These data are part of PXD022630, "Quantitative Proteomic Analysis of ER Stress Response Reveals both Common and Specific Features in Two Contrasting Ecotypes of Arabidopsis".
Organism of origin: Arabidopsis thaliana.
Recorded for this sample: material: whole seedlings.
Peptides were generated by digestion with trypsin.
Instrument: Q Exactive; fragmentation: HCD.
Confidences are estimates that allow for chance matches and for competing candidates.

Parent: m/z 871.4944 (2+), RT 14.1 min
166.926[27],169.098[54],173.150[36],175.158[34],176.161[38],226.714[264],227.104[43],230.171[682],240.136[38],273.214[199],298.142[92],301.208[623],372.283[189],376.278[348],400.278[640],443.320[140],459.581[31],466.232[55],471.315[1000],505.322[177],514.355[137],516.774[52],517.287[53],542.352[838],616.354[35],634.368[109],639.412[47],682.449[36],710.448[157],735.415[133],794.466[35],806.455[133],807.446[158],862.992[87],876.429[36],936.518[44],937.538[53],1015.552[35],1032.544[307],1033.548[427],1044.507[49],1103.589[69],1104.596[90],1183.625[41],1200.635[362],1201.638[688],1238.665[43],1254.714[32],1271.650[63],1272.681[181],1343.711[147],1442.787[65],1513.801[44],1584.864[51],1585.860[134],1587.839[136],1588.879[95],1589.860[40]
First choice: [+229.1629]-AVAAPAPEATEEK[+229.1629]
How sure: 99%
Mods: a TMT 6/10/11-plex tag on the N-terminus and a TMT 6/10/11-plex tag on K13
Molecular formula: C71[13C]8H130N16[15N]2O25
Precursor mass error: +4.5 ppm
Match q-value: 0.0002
Observed mass: 1740.974 Da
Residues whose order the peaks leave open: P7-E8
Interpreted peaks: {"b3": 471.315, "b4": 542.352, "whole tag": 230.171, "b2": 400.278, "b1": 301.208, "y9": 1200.635, "y1": 376.278, "y7": 1032.544, "a1": 273.214, "a2": 372.283, "y2": 505.322, "b6": 710.448, "a3": 443.320, "a4": 514.355, "y4": 735.415, "y5": 806.455, "y3": 634.368, "internal-APE": 298.142, "y8 isotope": 1104.596, "precursor-NH3++": 862.992, "y8": 1103.589, "y10": 1271.650, "internal-PAPEA": 466.232, "internal-AP": 169.098, "y7++": 516.774, "b5": 639.412, "b8": 936.518, "internal-PE": 227.104, "y9-NH3": 1183.625, "internal-AAP": 240.136, "a6": 682.449, "y3-H2O": 616.354}